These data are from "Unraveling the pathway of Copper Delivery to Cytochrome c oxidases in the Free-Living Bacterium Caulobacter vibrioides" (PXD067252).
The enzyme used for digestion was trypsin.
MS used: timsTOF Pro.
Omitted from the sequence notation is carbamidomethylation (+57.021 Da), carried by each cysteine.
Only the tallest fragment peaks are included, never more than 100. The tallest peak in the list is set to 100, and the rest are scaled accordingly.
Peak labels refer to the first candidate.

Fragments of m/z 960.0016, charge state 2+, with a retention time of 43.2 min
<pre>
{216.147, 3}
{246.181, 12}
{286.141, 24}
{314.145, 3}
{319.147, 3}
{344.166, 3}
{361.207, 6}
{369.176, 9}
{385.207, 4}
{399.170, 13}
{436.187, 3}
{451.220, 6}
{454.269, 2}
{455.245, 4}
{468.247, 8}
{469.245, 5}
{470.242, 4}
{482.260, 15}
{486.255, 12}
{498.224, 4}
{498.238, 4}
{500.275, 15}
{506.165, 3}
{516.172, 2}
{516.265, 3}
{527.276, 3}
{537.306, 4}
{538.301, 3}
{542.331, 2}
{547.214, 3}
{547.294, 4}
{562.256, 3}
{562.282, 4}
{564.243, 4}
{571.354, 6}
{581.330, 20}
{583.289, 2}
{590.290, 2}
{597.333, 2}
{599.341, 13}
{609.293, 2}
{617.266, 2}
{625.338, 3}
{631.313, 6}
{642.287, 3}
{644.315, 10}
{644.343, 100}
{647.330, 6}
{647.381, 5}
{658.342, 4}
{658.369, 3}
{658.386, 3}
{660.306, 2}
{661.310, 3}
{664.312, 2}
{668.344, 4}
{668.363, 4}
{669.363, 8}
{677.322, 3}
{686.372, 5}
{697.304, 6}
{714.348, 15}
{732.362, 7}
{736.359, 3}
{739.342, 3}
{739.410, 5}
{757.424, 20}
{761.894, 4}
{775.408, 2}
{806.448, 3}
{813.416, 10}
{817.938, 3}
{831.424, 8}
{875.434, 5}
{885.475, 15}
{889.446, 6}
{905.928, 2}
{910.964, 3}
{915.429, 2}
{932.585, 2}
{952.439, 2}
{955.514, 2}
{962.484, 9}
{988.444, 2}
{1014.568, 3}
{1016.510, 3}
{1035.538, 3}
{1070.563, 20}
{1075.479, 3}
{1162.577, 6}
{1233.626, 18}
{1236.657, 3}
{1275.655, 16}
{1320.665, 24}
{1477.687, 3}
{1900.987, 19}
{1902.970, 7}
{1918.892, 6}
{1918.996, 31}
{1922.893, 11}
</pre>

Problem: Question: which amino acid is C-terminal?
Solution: It is lysine (K).

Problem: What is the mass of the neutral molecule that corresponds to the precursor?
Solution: 1917.989 Da [(m/z − 1.00728) × 2].

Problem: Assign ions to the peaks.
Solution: y2 = 246.181, y3 = 361.207, y4 = 547.294, y5 = 644.343, y6 = 757.424, y7 = 885.475, y9 = 1070.563, y10 = 1233.626, y11 = 1320.665, b3 = 286.141, b5 = 500.275, b6 = 599.341, b7 = 686.372, b11 = 1162.577, b12 = 1275.655, y6-H2O = 739.410, y9-NH3^2 = 527.276, b5-H2O = 482.260, b6-H2O = 581.330, b7-H2O = 668.363, b8-H2O = 831.424, b10-H2O = 1016.510, p = 1918.996, internal-GQQ = 314.145, internal-TVSY = 451.220, internal-PWDV = 498.238

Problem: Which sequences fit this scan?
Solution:
- GIDLTVSYGQQLPWDVK	confident, 99%

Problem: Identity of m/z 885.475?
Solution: The signal at m/z 885.475 is annotated y7: the last 7 residues (QLPWDVK), charge 1+.

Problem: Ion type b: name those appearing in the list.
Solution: b3, b5, b6, b7, b11 and b12.

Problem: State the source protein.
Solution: TonB-dependent outer membrane receptor (CCNA_01155, A0A0H3C8S1), residues 813 to 829.

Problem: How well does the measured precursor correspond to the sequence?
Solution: The m/z calculates to 959.9991, so the error is +2.6 ppm.